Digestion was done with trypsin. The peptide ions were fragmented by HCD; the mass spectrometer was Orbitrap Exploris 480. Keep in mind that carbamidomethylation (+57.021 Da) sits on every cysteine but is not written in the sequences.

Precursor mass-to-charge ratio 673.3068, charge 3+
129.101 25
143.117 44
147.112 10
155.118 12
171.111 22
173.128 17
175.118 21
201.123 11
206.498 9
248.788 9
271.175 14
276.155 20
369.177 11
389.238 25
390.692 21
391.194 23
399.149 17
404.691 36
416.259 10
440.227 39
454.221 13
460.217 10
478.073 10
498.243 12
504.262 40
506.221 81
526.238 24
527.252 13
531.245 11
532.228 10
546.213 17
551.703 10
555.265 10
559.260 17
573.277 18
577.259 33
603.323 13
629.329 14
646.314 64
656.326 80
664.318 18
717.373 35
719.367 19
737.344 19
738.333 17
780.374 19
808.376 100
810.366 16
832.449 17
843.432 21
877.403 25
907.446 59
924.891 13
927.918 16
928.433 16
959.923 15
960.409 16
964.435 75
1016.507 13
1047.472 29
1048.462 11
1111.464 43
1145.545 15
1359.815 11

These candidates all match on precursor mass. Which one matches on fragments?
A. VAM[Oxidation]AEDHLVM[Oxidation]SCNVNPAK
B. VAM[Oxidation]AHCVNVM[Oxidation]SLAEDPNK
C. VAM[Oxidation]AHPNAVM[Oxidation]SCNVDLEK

It is C, VAM[Oxidation]AHPNAVM[Oxidation]SCNVDLEK. The counts of b and y ions that match are 3 for A, 4 for B and 18 for C.

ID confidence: 99%
Peak identities:
b8 808.376
y8 964.435
b9 907.446
a2 143.117
y9 1111.464
y4 504.262
b8^2 404.691
y6 717.373
y9-CH4SO 1047.472
y1-H2O 129.101
y3 389.238
y7 877.403
b5 526.238
b2 171.111
y2 276.155
b7 737.344
a8 780.374
y13-NH3^2 738.333
y17-CH4SO^2 927.918
y17^2 959.923
y5 603.323
b9^2 454.221
b7^2 369.177
y1 147.112